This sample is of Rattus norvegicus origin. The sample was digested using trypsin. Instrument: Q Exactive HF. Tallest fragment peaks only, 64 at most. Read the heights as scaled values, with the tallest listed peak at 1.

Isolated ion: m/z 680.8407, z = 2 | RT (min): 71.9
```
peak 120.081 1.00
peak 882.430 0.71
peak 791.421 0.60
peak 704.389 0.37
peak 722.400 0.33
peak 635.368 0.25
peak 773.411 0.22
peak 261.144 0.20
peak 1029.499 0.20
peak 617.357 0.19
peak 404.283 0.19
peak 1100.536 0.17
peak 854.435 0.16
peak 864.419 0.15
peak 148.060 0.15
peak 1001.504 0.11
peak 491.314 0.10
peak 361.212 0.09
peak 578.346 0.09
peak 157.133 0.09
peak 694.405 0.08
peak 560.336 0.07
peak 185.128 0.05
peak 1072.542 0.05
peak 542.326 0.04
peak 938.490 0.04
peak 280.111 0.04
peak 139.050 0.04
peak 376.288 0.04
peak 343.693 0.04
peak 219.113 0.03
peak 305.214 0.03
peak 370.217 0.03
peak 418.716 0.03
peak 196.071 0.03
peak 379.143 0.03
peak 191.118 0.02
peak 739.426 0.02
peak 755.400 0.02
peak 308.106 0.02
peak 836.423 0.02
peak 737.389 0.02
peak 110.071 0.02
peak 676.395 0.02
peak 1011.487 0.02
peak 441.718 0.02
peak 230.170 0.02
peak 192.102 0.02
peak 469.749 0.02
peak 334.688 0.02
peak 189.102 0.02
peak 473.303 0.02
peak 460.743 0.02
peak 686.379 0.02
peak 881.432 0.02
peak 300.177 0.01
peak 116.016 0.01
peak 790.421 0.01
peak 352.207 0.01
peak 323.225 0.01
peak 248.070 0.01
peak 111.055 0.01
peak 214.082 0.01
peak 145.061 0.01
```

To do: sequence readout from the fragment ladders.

The precursor has m/z 680.8407 and charge 2+, which gives a neutral mass of 1359.667 Da.

b-ion ladder, read starting at the N-terminus, from a single proton (1.007):
b1 404.283: +403.276 = V with the terminal +304.21
b2 491.314: +87.031 = S
b3 578.346: +87.032 = S
b4 635.368: +57.022 = G
b5 722.400: +87.032 = S
b6 882.430: +160.030 = C(+57.02)
b7 1029.499: +147.069 = F
b8 1100.536: +71.037 = A
What remains between the final b ion and the whole peptide (MH+, less water)? 242.13 = a gap that fits E + L/I (order open)

Result: [+304.2071]-VSSGSC[+57.0215]FA<gap 242.13>, incomplete where a mass is shown.

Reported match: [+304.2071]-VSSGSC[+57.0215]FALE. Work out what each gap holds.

LE accounts for the 242.13 gap (calc. 242.127).
Whole peptide: calculated 1359.667 Da, measured 1359.667.

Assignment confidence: secure, 99%
Explained peaks: 120.08 -> immonium F, 145.06 -> SG internal, 148.06 -> y1, 157.13 -> AL-28 internal, 185.13 -> AL internal, 191.12 -> FA-28 internal, 219.11 -> FA internal, 248.07 -> SC[+57.0215] internal, 261.14 -> y2, 280.11 -> C[+57.0215]F-28 internal, 305.21 -> intact tag, 308.11 -> C[+57.0215]F internal, 376.29 -> a1, 379.14 -> C[+57.0215]FA internal, 404.28 -> b1, 473.30 -> b2-18, 491.31 -> b2, 560.34 -> b3-18, 578.35 -> b3, 617.36 -> b4-18, 635.37 -> b4, 694.41 -> a5, 704.39 -> b5-18, 722.40 -> b5, 854.44 -> a6, 864.42 -> b6-18, 882.43 -> b6, 1001.50 -> a7, 1011.49 -> b7-18, 1029.50 -> b7, 1072.54 -> a8, 1100.54 -> b8